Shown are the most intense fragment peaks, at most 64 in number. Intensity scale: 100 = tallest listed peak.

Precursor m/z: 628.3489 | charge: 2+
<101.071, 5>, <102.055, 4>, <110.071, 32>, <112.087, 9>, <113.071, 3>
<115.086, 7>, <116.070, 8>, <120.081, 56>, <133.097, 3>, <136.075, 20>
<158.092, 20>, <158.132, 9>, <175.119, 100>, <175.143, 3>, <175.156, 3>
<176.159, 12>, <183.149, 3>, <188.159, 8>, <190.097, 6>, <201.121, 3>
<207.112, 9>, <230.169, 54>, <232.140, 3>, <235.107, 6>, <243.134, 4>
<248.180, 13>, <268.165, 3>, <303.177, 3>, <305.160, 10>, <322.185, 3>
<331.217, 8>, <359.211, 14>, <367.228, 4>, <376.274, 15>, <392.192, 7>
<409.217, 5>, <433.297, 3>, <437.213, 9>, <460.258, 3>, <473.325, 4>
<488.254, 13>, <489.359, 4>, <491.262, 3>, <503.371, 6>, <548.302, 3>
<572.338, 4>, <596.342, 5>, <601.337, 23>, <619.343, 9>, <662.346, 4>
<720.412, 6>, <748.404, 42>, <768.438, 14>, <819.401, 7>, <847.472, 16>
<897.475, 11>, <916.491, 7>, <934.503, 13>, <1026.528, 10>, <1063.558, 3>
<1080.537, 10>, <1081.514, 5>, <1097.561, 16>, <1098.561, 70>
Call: (tmt)-EELFVSFR (99%)
PTMs: a TMT 6/10/11-plex tag on the N-terminus
Elemental formula: C56[13C]4H91N12[15N]O16
Theoretical neutral mass: 1254.6811 Da
Precursor mass error: +1.7 ppm
Share of listed intensity explained: 59%
Neutral mass: 1254.683 Da
Interpreted peaks: y1 +R 175.119; y2 +F 322.185; y3 +S 409.217; y6 +LFV 768.438; y7 +E 897.475; b1 +(tmt)-E 359.211; b2 +E 488.254; b3 +L 601.337; b4 +F 748.404; b5 +V 847.472; b6 +S 934.503; y1-NH3 158.092; y2-NH3 305.160; y3-NH3 392.192; y4-NH3 491.262; b6-H2O 916.491; b7-H2O 1063.558; a1 331.217; a2 460.258; a4 720.412; prec-H2O^2 619.343; internal-SF-CO 207.112; internal-SF 235.107; internal-EL 243.134; immonium E 102.055; immonium R-NH3 112.087; immonium F 120.081; intact tag 230.169

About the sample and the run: The sample derives from Nematostella vectensis. Experimental condition: material: decellularized mesoglea (extracellular matrix). enzyme=trypsin. The measurements were made on Q Exactive.